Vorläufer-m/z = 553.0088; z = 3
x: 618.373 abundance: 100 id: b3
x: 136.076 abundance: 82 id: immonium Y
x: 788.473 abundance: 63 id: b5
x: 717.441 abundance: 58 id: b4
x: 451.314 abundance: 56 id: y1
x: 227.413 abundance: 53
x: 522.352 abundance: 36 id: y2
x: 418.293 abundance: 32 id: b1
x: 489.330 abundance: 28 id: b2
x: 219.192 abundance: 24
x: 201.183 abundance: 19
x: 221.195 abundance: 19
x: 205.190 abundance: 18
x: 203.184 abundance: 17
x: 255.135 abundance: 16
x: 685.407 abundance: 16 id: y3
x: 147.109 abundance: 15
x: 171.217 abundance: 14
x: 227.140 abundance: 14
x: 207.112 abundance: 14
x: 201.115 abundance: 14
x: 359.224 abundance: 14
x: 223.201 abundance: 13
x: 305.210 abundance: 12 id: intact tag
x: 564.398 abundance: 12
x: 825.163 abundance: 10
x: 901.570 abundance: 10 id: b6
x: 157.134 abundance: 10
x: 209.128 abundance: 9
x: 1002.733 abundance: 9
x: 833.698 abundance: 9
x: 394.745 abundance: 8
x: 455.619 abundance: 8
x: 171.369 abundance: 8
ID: (+304.21)-LAEVALAYAK(+304.21), 99%
PTMs: an iTRAQ 8-plex tag on the N-terminus and an iTRAQ 8-plex tag on K10; Elemental formula: C63[13C]14H129N17[15N]2O20; Bond coverage: 9 of 9; Neutral mass: 1656.005 Da; Residues whose order the peaks leave open: none

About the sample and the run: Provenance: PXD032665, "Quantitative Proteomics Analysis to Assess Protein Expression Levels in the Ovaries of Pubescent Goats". Derived from Capra hircus. The sample: strain: Anhui white goat; material: ovary; itraq mix: prepubertal and pubertal ovaries. The peptides result from digestion with trypsin. Recorded on Q Exactive HF.